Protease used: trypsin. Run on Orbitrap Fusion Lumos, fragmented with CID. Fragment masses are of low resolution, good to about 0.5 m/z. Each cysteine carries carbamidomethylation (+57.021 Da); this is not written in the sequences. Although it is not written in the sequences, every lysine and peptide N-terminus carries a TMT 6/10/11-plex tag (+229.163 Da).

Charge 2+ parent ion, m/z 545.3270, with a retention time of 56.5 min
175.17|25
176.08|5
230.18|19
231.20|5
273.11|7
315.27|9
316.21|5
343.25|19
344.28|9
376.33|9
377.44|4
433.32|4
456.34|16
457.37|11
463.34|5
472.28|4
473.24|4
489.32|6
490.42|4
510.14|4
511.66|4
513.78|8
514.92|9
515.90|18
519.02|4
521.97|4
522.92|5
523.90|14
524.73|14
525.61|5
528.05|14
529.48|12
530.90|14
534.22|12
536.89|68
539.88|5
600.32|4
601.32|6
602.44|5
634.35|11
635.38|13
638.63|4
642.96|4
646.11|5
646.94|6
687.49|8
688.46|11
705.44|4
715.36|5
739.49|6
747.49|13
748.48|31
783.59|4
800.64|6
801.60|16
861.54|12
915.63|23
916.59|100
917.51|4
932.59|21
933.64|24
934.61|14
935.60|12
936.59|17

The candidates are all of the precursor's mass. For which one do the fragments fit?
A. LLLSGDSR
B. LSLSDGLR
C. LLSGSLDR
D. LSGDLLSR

Answer C: LLSGSLDR. Totals of matched b and y ions: 7 for A, 5 for B, 10 for C and 6 for D.

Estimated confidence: 99%
Fragment annotation:
175.17	y1+
634.35	y6+
747.49	y7+
343.25	b1+
456.34	b2+
600.32	b4+
687.49	b5+
800.64	b6+
915.63	b7+
273.11	y2-NH3+
472.28	y4-H2O+
315.27	a1+